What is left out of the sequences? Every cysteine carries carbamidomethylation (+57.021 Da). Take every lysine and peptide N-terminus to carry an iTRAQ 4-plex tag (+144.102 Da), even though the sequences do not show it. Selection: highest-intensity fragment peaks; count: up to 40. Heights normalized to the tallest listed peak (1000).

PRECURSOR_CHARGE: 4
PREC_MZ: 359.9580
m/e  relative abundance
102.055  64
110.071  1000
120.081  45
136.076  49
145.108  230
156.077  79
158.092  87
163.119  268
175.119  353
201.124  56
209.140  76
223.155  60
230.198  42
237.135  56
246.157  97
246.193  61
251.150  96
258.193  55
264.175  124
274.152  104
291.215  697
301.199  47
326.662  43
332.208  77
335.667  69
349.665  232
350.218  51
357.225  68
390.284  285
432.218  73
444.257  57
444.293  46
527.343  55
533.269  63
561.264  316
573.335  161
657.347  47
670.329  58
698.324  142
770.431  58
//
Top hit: ETGEHLVHVK
Reliability: confident
Other possibilities: nothing close
Monoisotopic mass: 1435.8027 Da; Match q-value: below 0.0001; Source protein: Filamin-A (Flna, Q8BTM8); Position in protein: 2015-2024; Taxon: Mus musculus; Order taken from the database: T2-G3, L6-V7
Annotated peaks:
Imm-H: 110.071
y1: 291.215
b4: 561.264
y2: 390.284
b5++: 349.665
whole tag: 145.108
y9-H2O++: 573.335
b5: 698.324
y3++: 264.175
b1: 274.152
a1: 246.157
int. HL: 251.150
int. VH-CO: 209.140
b3: 432.218
Imm-E: 102.055
a4: 533.269
int. HL-CO: 223.155
a5: 670.329
int. VH: 237.135
y3: 527.343
int. HLV: 350.218

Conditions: Sample species: Mus musculus. Digestion of the proteins employed trypsin. Spectrometer: Q Exactive.